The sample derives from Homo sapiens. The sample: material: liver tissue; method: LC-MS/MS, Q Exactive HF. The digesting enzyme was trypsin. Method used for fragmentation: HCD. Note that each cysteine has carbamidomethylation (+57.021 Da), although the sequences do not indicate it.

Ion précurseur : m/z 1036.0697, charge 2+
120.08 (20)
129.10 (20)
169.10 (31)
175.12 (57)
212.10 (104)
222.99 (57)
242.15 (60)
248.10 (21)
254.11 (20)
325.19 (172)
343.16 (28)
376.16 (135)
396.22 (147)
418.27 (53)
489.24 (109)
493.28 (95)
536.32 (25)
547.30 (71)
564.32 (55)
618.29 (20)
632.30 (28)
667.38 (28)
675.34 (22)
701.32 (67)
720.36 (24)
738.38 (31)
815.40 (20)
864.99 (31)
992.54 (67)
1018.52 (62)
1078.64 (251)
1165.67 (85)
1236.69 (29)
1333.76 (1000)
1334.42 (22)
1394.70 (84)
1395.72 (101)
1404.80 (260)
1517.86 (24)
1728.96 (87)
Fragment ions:
internal PA: 169.10
y1: 175.12
internal PN: 212.10
internal QL: 242.15
b3-H2O: 254.11
internal PNL: 325.19
b4: 343.16
internal APNL: 396.22
internal PAPNLA: 564.32
y13++: 667.38
b8-H2O: 720.36
b8: 738.38
y17++: 864.99
y20++: 992.54
y10: 1078.64
y11: 1165.67
y12: 1236.69
y13: 1333.76
y14: 1404.80
y15: 1517.86
y17: 1728.96
Potential peptides:
1. SSPAPNLAPASPGPAQLQLVR (90%)
Modifications: none; Molecular formula: C91H151N27O28; Calculated mass: 2070.1222 Da; Intensity explained: 71%; Protein: KN motif and ankyrin repeat domain-containing protein 3 (KANK3, Q6NY19); Precursor neutral mass: 2070.125 Da; Residues the ladder does not order: S2-A4, P5-N6, P12-V20